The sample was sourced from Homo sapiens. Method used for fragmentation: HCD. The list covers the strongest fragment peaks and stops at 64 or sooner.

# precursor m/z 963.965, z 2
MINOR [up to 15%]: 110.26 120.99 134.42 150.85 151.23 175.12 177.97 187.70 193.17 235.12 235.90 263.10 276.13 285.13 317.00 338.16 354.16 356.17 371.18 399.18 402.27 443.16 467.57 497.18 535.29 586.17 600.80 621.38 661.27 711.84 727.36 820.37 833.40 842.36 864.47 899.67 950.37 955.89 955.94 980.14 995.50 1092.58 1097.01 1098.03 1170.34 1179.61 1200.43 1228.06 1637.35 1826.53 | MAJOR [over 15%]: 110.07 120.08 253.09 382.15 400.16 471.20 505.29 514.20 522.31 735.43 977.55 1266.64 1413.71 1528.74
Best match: [+43.0058]-AFHDFSSDLENVPHLR (confidence 0.99)
Monoisotopic mass: 1925.9020 Da
Precursor neutral mass: 1925.915 Da
Ion assignments:
immonium H: 110.07
immonium F: 120.08
y(1)+: 175.12
int(PH): 235.12
int(HD): 253.09
int(DF): 263.10
int(FH): 285.13
a(3)+: 371.18
b(3)+: 399.18
int(FHD): 400.16
y(4)-NH3+: 505.29
b(4)+: 514.20
y(4)+: 522.31
y(5)+: 621.38
b(5)+: 661.27
y(6)+: 735.43
b(14)++: 820.37
y(14)++: 833.40
y(7)+: 864.47
b(8)+: 950.37
y(8)+: 977.55
y(9)+: 1092.58
y(10)+: 1179.61
y(11)+: 1266.64
y(12)+: 1413.71
y(13)+: 1528.74